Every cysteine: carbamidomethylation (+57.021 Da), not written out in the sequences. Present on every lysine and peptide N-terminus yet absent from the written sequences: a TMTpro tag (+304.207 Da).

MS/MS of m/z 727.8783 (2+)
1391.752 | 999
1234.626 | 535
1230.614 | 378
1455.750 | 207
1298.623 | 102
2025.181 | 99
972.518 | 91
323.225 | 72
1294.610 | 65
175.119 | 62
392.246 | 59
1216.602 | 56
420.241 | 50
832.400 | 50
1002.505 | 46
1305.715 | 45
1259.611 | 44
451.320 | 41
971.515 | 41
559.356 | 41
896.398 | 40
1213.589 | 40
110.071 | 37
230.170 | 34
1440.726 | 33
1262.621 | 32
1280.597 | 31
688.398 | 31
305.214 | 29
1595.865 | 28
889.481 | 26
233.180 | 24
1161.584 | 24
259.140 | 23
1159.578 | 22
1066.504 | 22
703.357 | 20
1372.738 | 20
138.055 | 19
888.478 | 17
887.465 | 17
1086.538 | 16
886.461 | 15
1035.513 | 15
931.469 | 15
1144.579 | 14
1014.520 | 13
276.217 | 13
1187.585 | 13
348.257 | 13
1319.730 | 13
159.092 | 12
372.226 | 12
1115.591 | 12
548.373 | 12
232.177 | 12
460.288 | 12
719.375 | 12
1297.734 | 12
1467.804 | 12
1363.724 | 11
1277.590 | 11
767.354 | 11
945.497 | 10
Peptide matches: {"DM[Oxidation]AEEVAITR": "fairly confident"}
Elemental formula: C54[13C]7H104N14[15N]2O22S | Theoretical neutral mass: 1453.7407 Da | Matched intensity: 17% | Cleavages seen: 7 of 9 | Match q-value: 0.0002
Annotation: 175.119 = y1, 460.288 = y4, 559.356 = y5, 688.398 = y6, 888.478 = y8, 1035.513 = y9, 420.241 = b1, 767.354 = b4, 896.398 = b5, 1066.504 = b7, 259.140 = y2-17, 372.226 = y3-17, 971.515 = y9-64, 703.357 = b4-64, 832.400 = b5-64, 931.469 = b6-64, 1002.505 = b7-64, 1115.591 = b8-64, 1161.584 = b8-18, 1262.621 = b9-18, 392.246 = a1, 305.214 = cleaved tag

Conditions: Sampled organism(s): Rattus norvegicus. Recorded for this sample: material: hippocampus; time: aged (70 weeks old at start); tmt mix: ethanol gavage and water gavage rats; fraction: 10. Protease for the digest: trypsin. For these measurements the instrument was Q Exactive HF.